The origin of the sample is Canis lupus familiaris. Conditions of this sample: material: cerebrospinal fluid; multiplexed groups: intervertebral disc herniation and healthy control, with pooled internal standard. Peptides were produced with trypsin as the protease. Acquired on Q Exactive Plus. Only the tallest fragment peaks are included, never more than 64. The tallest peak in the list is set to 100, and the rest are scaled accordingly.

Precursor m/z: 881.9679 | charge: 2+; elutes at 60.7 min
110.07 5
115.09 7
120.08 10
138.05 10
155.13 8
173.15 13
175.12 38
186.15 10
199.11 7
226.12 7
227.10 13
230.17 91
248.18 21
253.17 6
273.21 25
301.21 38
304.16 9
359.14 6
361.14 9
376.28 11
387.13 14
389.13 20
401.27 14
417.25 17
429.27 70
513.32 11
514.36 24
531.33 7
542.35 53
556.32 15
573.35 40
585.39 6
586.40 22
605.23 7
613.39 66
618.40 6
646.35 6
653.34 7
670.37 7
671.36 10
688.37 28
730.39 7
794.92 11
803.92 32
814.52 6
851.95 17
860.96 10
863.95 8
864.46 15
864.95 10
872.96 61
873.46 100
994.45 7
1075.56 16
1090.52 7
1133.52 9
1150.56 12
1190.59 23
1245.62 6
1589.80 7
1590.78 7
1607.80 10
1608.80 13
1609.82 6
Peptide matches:
1. (+229.16)-AQLAPYSDDLRER: 0.99
Modifications: a TMT 6/10/11-plex tag on the N-terminus; Backbone bonds with an ion: 8 of 12; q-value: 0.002; From protein: Apolipoprotein A-I (APOA1, P02648); Residues: 184-196; Species: Canis lupus
Peak identities: {"175.12": "y1", "304.16": "y2", "573.35": "y4", "688.37": "y5", "1150.56": "y9", "301.21": "b1", "429.27": "b2", "542.35": "b3", "613.39": "b4", "1075.56": "b8", "1190.59": "b9", "730.39": "b11(2+)", "794.92": "b12(2+)", "556.32": "y4-NH3", "670.37": "y5-H2O", "1133.52": "y9-NH3", "273.21": "a1", "401.27": "a2", "514.36": "a3", "585.39": "a4", "872.96": "parent-H2O(2+)", "873.46": "parent-NH3(2+)", "230.17": "tag ion"}